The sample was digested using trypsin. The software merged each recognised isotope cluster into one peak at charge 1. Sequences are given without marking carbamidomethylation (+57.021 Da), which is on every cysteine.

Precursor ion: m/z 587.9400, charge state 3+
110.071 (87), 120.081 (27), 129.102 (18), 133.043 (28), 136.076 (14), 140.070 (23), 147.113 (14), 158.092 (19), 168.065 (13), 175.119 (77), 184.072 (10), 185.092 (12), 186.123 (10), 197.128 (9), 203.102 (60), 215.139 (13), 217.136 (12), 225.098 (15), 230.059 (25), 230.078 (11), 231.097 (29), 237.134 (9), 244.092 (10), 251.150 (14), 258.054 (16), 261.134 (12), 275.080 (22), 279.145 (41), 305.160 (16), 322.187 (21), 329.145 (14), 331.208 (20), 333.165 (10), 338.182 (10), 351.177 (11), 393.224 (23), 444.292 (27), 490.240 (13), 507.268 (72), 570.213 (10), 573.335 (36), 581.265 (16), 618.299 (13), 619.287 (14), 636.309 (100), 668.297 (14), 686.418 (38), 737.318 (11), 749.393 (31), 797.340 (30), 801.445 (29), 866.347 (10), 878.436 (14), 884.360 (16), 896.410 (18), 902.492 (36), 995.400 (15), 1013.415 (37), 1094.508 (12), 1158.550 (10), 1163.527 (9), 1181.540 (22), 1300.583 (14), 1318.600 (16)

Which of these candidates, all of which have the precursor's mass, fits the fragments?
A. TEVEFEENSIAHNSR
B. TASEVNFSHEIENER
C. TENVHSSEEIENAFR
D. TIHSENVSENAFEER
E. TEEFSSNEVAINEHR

TENVHSSEEIENAFR, labeled C.

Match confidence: firm
Annotated peaks: {"110.071": "Imm-H", "120.081": "Imm-F", "158.092": "y1-NH3", "175.119": "y1", "203.102": "a2", "225.098": "internal-HS", "231.097": "b2", "237.134": "internal-VH", "244.092": "internal-EN", "305.160": "y2-NH3", "322.187": "y2", "351.177": "internal-NVH", "393.224": "y3", "490.240": "y4-NH3", "507.268": "y4", "581.265": "b5", "618.299": "y5-H2O", "619.287": "y5-NH3", "636.309": "y5", "668.297": "b6", "737.318": "b7-H2O", "749.393": "y6", "878.436": "y7", "995.400": "b9-H2O", "1013.415": "b9", "1094.508": "y9", "1163.527": "y10-H2O", "1181.540": "y10", "1300.583": "y11-H2O", "1318.600": "y11"}